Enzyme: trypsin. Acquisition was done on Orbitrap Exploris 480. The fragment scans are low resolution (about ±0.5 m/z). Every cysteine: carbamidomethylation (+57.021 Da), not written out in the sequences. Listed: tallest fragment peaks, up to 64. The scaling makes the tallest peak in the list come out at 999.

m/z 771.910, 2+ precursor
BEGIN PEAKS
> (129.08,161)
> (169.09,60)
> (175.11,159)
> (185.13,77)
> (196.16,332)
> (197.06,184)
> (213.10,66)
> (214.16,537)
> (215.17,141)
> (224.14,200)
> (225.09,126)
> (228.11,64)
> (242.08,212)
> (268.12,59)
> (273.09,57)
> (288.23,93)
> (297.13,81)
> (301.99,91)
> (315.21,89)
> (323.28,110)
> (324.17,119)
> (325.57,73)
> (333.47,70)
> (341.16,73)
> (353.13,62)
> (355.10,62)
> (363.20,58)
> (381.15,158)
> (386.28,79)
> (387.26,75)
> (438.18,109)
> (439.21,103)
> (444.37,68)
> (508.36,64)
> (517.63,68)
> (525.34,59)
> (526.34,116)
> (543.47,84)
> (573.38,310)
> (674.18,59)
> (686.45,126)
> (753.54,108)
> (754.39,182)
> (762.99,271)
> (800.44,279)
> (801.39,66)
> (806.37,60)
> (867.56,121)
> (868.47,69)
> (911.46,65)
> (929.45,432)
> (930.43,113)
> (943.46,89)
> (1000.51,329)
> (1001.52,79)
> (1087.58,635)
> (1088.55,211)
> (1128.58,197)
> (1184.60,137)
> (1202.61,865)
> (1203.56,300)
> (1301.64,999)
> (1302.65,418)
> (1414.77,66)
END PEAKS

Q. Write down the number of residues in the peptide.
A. Length: 14 residues.

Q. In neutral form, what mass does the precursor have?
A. The m/z less the proton mass (1.00728), all multiplied by 2, is 1541.805 Da.

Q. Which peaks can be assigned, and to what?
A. 175.11 = y1 +R, 288.23 = y2 +L, 387.26 = y3 +V, 573.38 = y5 +GE, 686.45 = y6 +L, 800.44 = y7 +N, 929.45 = y8 +E, 1000.51 = y9 +A, 1087.58 = y10 +S, 1202.61 = y11 +D, 1301.64 = y12 +V, 1414.77 = y13 +I, 242.08 = b2 +QI, 341.16 = b3 +V, 911.46 = y8-H2O, 1184.60 = y11-H2O, 224.14 = b2-H2O, 323.28 = b3-H2O, 324.17 = b3-NH3, 438.18 = b4-H2O, 525.34 = b5-H2O, 526.34 = b5-NH3, 214.16 = a2, 1128.58 = a11, 762.99 = parent-H2O²⁺, 801.39 = y7 13C, 930.43 = y8 13C, 1001.52 = y9 13C, 1088.55 = y10 13C, 1203.56 = y11 13C, 1302.65 = y12 13C

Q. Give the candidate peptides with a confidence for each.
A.
* QIVDSAENLGEVLR - confident

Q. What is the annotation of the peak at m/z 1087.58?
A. At m/z 1087.58: y10, corresponding to the last 10 residues (SAENLGEVLR), charge 1+.

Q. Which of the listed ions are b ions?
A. b2 and b3.